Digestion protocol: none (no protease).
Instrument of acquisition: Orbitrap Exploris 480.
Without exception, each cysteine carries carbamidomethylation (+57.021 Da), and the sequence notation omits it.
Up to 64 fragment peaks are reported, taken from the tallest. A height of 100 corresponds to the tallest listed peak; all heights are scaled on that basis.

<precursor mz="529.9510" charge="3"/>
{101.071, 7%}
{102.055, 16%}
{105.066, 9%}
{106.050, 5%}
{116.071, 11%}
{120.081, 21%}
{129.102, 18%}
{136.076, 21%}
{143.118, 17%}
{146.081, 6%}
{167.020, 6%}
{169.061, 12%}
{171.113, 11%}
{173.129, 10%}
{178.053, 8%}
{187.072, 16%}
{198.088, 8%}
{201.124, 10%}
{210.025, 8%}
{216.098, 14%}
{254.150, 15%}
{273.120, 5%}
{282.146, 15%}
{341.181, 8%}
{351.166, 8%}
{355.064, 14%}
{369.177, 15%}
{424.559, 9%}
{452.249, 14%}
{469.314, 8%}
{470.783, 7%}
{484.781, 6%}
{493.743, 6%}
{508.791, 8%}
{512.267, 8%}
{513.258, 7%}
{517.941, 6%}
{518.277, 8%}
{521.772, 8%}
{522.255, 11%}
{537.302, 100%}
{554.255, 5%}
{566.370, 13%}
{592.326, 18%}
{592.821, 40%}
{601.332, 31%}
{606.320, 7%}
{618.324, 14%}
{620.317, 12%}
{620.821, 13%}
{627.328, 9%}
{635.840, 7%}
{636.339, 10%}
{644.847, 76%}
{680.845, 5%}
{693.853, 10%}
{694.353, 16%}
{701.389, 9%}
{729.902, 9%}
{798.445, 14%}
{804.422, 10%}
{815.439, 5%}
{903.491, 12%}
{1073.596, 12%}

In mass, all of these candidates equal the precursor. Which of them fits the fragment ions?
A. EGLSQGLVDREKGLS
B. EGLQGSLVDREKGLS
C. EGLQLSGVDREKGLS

EGLSQGLVDREKGLS, labeled A. Matches among the b and y ions: 12 for A, 9 for B and 8 for C.

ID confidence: confident, 99%
Annotated peaks: 106.050 y1 +S, 804.422 y7, 903.491 y8 +V, 452.249 y8²⁺, 508.791 y9²⁺ +L, 1073.596 y10 +G, 537.302 y10²⁺, 601.332 y11²⁺ +Q, 644.847 y12²⁺ +S, 701.389 y13²⁺ +L, 729.902 y14²⁺ +G, 187.072 b2 +EG, 201.124 y2-H2O, 592.326 y11-H2O²⁺, 592.821 y11-NH3²⁺, 635.840 y12-H2O²⁺, 636.339 y12-NH3²⁺, 169.061 b2-H2O, 282.146 b3-H2O, 369.177 b4-H2O, 554.255 b6-H2O, 102.055 a1, 143.118 int GL-CO, 171.113 int GL, 198.088 int SQ-H2O, 216.098 int SQ, 273.120 int SQG, 101.071 Q immonium